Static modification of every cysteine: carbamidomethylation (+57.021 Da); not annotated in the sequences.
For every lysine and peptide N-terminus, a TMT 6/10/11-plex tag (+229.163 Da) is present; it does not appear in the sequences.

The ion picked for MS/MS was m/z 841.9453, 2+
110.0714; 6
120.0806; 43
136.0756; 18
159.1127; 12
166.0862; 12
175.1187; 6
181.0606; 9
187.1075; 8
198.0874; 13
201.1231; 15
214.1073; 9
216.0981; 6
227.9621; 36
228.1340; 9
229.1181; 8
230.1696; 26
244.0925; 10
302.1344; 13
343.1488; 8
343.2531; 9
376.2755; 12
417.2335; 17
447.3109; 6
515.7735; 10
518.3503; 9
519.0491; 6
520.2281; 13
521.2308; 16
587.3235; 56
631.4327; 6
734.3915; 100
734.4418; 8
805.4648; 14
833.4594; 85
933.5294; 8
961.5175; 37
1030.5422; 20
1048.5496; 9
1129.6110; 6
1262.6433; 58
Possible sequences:
1. LEDFVQSVDIAAF | 0.99
Modified residues: only the fixed ones
Chemical formula: C75[13C]4H120N15[15N]O24
Calculated monoisotopic mass: 1681.8766 Da
Intensity explained: 73%
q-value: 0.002
Taxon: Drosophila melanogaster
Order taken from the database: E2-D3, V8-D9, I10-A12
What each peak is:
120.0806: Imm-F
159.1127: internal SV-CO
166.0862: y1+
187.1075: internal SV
198.0874: internal QS-H2O
201.1231: internal DI-CO
216.0981: internal QS
228.1340: internal VQ
229.1181: internal DI
230.1696: cleaved tag
302.1344: internal SVD
343.2531: b1+
587.3235: b3+
734.3915: b4+
805.4648: a5+
833.4594: b5+
933.5294: a6+
961.5175: b6+
1030.5422: b7-H2O+
1048.5496: b7+
1129.6110: b8-H2O+
1262.6433: b9+

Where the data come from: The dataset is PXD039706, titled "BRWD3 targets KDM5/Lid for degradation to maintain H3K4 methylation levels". The sample analysed here came from Drosophila melanogaster. Experimental condition: material: embryos; time: 18-24 h after egg laying; extract: anti-HA immunoprecipitation; mixed conditions: BRWD3-HA IP and Oregon-R control IP, 3 replicates each. Digestion protease: trypsin. Which instrument and fragmentation? Orbitrap Fusion and HCD.